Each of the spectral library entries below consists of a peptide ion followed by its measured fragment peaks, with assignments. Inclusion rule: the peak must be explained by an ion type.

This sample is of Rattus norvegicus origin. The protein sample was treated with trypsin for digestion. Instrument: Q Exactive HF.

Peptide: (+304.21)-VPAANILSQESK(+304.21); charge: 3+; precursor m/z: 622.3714
peak 186.087 5 = int(AN),
peak 200.139 2 = int(NI-CO),
peak 201.124 2 = int(LS),
peak 216.098 5 = int(SQ),
peak 228.134 1 = int(NI),
peak 258.109 2 = int(QE),
peak 269.680 1 = y2²⁺,
peak 305.215 4 = whole tag,
peak 345.141 2 = int(SQE),
peak 354.177 8 = int(PAAN),
peak 376.288 5 = a1,
peak 404.283 43 = b1,
peak 451.320 14 = y1,
peak 467.262 2 = int(PAANI),
peak 501.336 3 = b2,
peak 520.341 1 = y2-H2O,
peak 538.352 34 = y2,
peak 572.373 23 = b3,
peak 643.410 33 = b4,
peak 649.384 4 = y3-H2O,
peak 667.395 22 = y3,
peak 729.458 4 = a5,
peak 757.453 100 = b5,
peak 777.443 5 = y4-H2O,
peak 778.427 6 = y4-NH3,
peak 795.453 6 = y4,
peak 842.543 3 = a6,
peak 864.477 2 = y5-H2O,
peak 865.462 2 = y5-NH3,
peak 870.537 21 = b6,
peak 882.485 23 = y5,
peak 983.622 3 = b7,
peak 995.569 5 = y6,
peak 1052.641 1 = b8-H2O,
peak 1070.653 2 = b8
Reliability: 99%

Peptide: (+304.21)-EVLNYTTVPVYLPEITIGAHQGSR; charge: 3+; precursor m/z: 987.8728
peak 110.071 2 = imm H,
peak 136.076 33 = imm Y,
peak 169.133 10 = int(VP-CO),
peak 197.128 15 = int(VP),
peak 199.108 2 = int(PE-CO),
peak 227.103 5 = int(PE),
peak 228.134 2 = int(LN),
peak 340.187 3 = int(LPE),
peak 360.192 19 = int(PVY),
peak 434.257 6 = b1,
peak 441.235 1 = int(PEIT),
peak 447.231 2 = y4,
peak 473.276 3 = int(PVYL),
peak 533.326 14 = b2,
peak 584.290 3 = y5,
peak 646.410 21 = b3,
peak 655.328 3 = y6,
peak 712.349 15 = y7,
peak 760.453 59 = b4,
peak 825.433 7 = y8,
peak 895.522 4 = a5,
peak 923.516 27 = b5,
peak 926.480 15 = y9,
peak 1006.554 11 = b6-H2O,
peak 1024.564 13 = b6,
peak 1039.565 10 = y10,
peak 1107.601 44 = b7-H2O,
peak 1125.613 14 = b7,
peak 1168.608 5 = y11,
peak 1196.686 3 = a8,
peak 1206.669 23 = b8-H2O,
peak 1224.681 14 = b8,
peak 1247.648 2 = y12-H2O,
peak 1248.638 5 = y12-NH3,
peak 1265.661 100 = y12,
peak 1378.745 13 = y13,
peak 1541.808 10 = y14,
peak 1640.876 3 = y15,
peak 1719.909 2 = y16-H2O,
peak 1737.929 34 = y16
Reliability: 99%